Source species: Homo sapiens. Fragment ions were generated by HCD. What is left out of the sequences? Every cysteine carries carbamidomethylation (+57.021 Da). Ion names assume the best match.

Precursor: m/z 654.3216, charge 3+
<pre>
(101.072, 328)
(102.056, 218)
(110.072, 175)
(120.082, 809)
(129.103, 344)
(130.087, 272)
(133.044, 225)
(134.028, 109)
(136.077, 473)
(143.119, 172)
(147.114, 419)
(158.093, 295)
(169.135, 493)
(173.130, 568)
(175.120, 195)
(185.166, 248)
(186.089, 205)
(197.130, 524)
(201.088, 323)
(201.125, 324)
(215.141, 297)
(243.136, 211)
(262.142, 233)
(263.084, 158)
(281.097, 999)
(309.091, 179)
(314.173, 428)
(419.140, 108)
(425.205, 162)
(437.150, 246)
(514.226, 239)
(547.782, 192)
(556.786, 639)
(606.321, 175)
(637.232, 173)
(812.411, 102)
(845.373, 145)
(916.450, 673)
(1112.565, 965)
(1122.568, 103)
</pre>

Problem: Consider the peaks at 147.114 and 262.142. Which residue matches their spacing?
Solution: Subtraction gives 115.028, which matches the residue mass of aspartate (D) (115.027).

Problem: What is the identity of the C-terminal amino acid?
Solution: The residue is lysine (K).

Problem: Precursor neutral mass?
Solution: Subtract 1.00728 from the m/z and multiply the result by 3: 1959.943 Da.

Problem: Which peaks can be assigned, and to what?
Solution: 147.114 y(1) +K | 262.142 y(2) +D | 514.226 y(4) +HD | 916.450 y(8) | 1112.565 y(10) +PV | 556.786 y(10)++ | 606.321 y(11)++ +V | 437.150 b(3) +CFQ[Deamidated] | 637.232 b(5) +AE | 129.103 y(1)-H2O | 130.087 y(1)-NH3 | 547.782 y(10)-H2O++ | 419.140 b(3)-H2O | 133.044 a(1) | 169.135 internal VP-CO | 173.130 internal VT-CO | 197.130 internal VP | 201.088 internal Q[Deamidated]A | 201.125 internal VT | 215.141 internal EI-CO | 243.136 internal EI | 314.173 internal AEI | 102.056 immonium E | 110.072 immonium H | 120.082 immonium F

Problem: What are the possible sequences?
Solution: CFQ[Deamidated]AEIVPVTTTVHDDK
Chance of being right: 0.99

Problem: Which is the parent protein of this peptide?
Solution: 3-ketoacyl-CoA thiolase, peroxisomal (ACAA1, P09110), residues 218 to 234.

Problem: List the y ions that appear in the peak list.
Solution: y1, y2, y4, y8, y10 and y11.

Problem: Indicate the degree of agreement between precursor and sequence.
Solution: Computed m/z 654.3155, giving +9.3 ppm error.